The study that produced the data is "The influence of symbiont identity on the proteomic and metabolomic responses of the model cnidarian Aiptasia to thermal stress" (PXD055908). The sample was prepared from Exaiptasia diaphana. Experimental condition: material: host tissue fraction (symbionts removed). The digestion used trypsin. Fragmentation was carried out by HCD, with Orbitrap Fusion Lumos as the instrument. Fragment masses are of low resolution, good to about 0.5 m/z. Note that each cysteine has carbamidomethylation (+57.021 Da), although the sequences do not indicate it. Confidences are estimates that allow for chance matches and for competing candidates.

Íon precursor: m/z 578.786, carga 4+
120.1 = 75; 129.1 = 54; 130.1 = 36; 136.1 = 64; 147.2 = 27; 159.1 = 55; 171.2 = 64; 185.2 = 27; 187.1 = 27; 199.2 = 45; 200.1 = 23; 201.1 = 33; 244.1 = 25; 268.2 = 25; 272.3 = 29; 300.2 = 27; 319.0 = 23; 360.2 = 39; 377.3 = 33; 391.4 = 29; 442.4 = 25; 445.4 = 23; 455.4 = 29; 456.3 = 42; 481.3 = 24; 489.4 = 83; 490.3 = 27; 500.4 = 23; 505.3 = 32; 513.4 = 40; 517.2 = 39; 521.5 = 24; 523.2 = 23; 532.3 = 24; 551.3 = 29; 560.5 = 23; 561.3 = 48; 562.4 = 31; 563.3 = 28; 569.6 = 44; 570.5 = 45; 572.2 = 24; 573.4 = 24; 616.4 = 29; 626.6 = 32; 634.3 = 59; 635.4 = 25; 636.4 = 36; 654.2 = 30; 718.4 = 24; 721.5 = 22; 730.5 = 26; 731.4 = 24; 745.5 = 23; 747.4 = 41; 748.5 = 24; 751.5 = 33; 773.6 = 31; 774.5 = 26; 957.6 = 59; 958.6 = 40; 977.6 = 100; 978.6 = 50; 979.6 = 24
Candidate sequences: {"TCDKEIPGTWFPEDFKTLK": 0.99}
Modified residues: only the fixed ones | Theoretical neutral mass: 2311.1195 Da | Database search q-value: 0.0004 | Species: Exaiptasia diaphana | Residues the ladder does not order: T1-D3, P7-F11, P12-E13, K16-L18
Fragment ions: 120.1 = imm. F; 129.1 = y1-H2O; 147.2 = y1; 159.1 = imm. W; 244.1 = b2-H2O; 319.0 = y5 2+; 377.3 = b3; 489.4 = y4; 490.3 = y4 isotope; 505.3 = b4; 560.5 = y14 3+; 616.4 = b5-H2O; 634.3 = b5; 635.4 = b5 isotope; 636.4 = y5; 730.5 = b6-NH3; 747.4 = b6; 748.5 = b6 isotope; 751.5 = y6; 977.6 = y8; 978.6 = y8 isotope